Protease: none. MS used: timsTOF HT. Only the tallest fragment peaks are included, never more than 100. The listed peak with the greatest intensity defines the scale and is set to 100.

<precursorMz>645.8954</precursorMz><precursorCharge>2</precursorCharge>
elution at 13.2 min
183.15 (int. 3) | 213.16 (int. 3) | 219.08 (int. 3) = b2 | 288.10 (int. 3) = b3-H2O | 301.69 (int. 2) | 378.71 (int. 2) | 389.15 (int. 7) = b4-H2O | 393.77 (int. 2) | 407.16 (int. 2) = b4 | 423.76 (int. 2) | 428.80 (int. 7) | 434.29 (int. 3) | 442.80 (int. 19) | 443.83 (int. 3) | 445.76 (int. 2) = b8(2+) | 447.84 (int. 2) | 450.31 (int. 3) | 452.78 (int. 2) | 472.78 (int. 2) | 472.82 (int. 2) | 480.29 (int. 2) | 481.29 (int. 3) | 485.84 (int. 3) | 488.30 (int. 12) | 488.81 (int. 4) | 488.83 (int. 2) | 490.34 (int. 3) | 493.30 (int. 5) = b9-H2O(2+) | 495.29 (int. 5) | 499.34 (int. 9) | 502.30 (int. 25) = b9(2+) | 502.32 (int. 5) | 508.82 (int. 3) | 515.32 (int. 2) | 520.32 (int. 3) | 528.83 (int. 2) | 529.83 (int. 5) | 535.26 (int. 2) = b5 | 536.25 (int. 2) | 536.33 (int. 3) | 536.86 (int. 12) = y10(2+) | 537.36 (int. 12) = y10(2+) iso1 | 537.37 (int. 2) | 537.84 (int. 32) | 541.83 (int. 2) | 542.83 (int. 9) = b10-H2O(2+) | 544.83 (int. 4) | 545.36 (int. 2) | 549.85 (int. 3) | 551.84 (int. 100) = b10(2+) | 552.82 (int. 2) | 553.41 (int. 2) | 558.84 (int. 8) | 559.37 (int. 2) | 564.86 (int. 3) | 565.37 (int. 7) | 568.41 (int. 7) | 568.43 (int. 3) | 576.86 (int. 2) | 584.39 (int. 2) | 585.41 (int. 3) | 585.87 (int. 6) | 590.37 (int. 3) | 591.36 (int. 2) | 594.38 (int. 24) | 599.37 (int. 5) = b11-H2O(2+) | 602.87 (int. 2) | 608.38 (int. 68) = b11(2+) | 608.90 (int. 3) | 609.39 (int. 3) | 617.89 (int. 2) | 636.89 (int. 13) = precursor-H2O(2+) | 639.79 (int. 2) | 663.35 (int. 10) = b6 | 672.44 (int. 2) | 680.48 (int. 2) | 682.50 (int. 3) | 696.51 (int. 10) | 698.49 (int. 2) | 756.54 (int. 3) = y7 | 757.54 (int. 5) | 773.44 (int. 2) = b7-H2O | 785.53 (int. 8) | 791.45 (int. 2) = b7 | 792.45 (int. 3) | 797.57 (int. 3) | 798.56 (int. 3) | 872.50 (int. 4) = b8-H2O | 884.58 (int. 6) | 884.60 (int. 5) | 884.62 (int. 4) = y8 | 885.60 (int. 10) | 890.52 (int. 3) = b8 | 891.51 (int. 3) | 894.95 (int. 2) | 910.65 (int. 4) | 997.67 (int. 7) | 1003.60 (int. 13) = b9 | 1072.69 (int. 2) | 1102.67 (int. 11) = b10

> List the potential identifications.
SMSTKKKVLVLG (confidence 99%)

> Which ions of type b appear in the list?
b2, b4, b5, b6, b7, b8, b9, b10 and b11.